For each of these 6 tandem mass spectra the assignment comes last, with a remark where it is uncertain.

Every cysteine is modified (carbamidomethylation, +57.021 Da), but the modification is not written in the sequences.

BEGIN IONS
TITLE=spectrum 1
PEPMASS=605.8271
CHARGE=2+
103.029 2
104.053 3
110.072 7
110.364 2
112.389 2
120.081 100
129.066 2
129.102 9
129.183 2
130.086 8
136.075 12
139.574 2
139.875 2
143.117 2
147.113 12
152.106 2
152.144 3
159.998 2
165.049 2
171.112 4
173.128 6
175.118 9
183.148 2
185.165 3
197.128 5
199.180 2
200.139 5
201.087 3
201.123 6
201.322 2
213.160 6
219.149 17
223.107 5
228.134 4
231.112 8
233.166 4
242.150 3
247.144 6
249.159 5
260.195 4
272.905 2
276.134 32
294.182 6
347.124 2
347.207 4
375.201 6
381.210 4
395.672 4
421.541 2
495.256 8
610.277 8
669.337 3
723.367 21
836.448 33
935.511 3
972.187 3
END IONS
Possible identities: {"QFVLNSDIFK": "98%"}
Modified residues: none
Mass error: +0.2 ppm
Peak assignments: 120.081 (immonium F) | 129.102 (y1-H2O) | 130.086 (y1-NH3) | 147.113 (y1) | 185.165 (VL-CO internal) | 200.139 (LN-CO internal) | 213.160 (VL internal) | 219.149 (FV-CO internal) | 228.134 (LN internal) | 247.144 (FV internal) | 276.134 (b2) | 294.182 (y2) | 347.207 (a3) | 375.201 (b3) | 723.367 (y6) | 836.448 (y7) | 935.511 (y8)

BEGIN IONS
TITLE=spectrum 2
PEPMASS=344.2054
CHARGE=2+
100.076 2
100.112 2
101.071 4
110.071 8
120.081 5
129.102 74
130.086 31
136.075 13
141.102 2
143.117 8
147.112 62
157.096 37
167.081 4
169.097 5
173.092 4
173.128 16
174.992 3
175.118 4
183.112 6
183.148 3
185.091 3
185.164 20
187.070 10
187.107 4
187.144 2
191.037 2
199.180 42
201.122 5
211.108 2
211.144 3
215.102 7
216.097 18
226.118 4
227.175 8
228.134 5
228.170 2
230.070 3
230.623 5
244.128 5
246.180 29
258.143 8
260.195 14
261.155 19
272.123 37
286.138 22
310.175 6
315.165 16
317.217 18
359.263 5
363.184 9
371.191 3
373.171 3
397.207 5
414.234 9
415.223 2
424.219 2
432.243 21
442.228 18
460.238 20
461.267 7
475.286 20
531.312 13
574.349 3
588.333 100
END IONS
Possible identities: {"VGVDAVK": "98%"}
Modified residues: none
Mass error: -0.1 ppm
Peak assignments: 129.102 (a2) | 130.086 (y1-NH3) | 147.112 (y1) | 157.096 (b2) | 187.070 (DA internal) | 187.107 (VD-CO internal) | 215.102 (VD internal) | 228.170 (a3) | 246.180 (y2) | 272.123 (GVD internal) | 286.138 (VDA internal) | 317.217 (y3) | 371.191 (b4) | 414.234 (y4-H2O) | 424.219 (b5-H2O) | 432.243 (y4) | 442.228 (b5) | 531.312 (y5) | 588.333 (y6)

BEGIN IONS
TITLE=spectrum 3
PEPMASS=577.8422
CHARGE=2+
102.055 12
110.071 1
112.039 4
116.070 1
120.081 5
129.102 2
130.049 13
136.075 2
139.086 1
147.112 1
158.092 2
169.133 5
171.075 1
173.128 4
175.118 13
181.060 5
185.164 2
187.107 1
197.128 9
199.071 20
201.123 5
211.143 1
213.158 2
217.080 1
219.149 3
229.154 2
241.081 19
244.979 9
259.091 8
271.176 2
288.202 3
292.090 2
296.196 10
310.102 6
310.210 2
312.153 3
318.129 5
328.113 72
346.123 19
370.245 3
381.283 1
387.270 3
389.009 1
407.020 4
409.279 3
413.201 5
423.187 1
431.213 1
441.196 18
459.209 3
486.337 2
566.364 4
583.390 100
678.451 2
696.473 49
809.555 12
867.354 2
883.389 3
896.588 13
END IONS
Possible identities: {"[Acetyl]-SESLLPVVIR": "99%"}
Modified residues: acetylation on the N-terminus
Mass error: -0.7 ppm
Peak assignments: 102.055 (a1) | 130.049 (b1) | 158.092 (y1-NH3) | 169.133 (PV-CO internal) | 173.128 (SL-CO internal) | 175.118 (y1) | 185.164 (VI-CO internal) | 197.128 (PV internal) | 199.071 (ES-H2O internal) | 201.123 (SL internal) | 211.143 (LP internal) | 213.158 (VI internal) | 217.080 (ES internal) | 241.081 (b2-H2O) | 259.091 (b2) | 271.176 (y2-NH3) | 288.202 (y2) | 296.196 (PVV internal) | 310.210 (LPV internal) | 318.129 (a3) | 328.113 (b3-H2O) | 346.123 (b3) | 370.245 (y3-NH3) | 387.270 (y3) | 409.279 (LPVV internal) | 431.213 (a4) | 441.196 (b4-H2O) | 459.209 (b4) | 486.337 (y4) | 566.364 (y5-NH3) | 583.390 (y5) | 696.473 (y6) | 809.555 (y7) | 896.588 (y8)

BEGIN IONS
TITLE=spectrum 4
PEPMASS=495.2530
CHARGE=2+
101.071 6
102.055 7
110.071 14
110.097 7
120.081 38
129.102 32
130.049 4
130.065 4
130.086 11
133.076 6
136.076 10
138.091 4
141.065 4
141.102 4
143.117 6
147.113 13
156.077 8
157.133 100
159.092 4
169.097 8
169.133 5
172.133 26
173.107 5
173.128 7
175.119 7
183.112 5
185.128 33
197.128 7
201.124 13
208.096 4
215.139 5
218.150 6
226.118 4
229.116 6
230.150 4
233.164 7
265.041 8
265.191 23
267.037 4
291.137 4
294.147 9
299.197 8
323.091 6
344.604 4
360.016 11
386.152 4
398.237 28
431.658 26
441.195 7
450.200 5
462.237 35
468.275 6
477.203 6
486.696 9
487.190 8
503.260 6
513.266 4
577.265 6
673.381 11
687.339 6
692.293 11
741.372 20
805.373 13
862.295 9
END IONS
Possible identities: {"AILDDPAM[Oxidation]K": "95%"}
Modified residues: oxidation on M8
Mass error: +1.5 ppm
Peak assignments: 129.102 (y1-H2O) | 130.086 (y1-NH3) | 147.113 (y1) | 157.133 (a2) | 185.128 (b2) | 230.150 (y2-CH4SO) | 294.147 (y2) | 398.237 (y4-CH4SO) | 441.195 (LDDP internal) | 462.237 (y4) | 513.266 (y5-CH4SO) | 577.265 (y5) | 692.293 (y6) | 805.373 (y7)

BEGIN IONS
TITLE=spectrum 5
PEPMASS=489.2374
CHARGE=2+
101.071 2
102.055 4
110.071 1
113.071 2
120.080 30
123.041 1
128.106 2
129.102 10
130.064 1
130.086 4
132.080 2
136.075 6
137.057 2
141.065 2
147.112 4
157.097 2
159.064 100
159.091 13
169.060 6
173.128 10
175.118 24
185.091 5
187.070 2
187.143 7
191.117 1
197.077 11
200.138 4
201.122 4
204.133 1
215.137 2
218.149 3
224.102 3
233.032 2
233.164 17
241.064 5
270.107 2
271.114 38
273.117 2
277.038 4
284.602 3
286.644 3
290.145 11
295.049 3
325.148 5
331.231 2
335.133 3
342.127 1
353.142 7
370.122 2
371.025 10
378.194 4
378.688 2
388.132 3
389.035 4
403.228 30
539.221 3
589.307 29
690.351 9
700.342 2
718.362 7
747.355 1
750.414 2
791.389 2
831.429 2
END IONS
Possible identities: {"EGTTWLDR": "95%"}
Modified residues: none
Mass error: -1.2 ppm
Peak assignments: 102.055 (a1) | 159.091 (immonium W) | 169.060 (b2-H2O) | 175.118 (y1) | 187.070 (b2) | 270.107 (b3-H2O) | 273.117 (y2-NH3) | 286.644 (y4-NH3(2+)) | 290.145 (y2) | 403.228 (y3) | 589.307 (y4) | 690.351 (y5)

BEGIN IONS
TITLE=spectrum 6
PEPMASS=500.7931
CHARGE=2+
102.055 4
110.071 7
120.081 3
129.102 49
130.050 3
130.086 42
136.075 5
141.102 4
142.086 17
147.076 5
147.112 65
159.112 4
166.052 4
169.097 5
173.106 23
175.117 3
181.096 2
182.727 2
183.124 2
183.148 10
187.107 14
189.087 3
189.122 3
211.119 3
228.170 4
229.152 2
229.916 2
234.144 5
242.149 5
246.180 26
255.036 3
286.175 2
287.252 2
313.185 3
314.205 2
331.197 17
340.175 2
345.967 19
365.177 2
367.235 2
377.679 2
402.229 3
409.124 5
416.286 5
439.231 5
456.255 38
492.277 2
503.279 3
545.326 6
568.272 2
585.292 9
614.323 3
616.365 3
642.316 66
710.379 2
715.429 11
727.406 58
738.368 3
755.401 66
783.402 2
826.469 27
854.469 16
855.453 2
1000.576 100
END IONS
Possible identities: unknown

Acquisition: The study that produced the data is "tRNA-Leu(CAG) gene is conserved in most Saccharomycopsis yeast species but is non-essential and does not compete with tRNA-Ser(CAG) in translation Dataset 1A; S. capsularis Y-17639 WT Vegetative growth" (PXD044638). Source organism: Saccharomycopsis capsularis. Peptides were generated by digestion with trypsin. MS instrument: Q Exactive. Where isotope peaks gave a fragment's charge, it was converted to its singly charged m/z.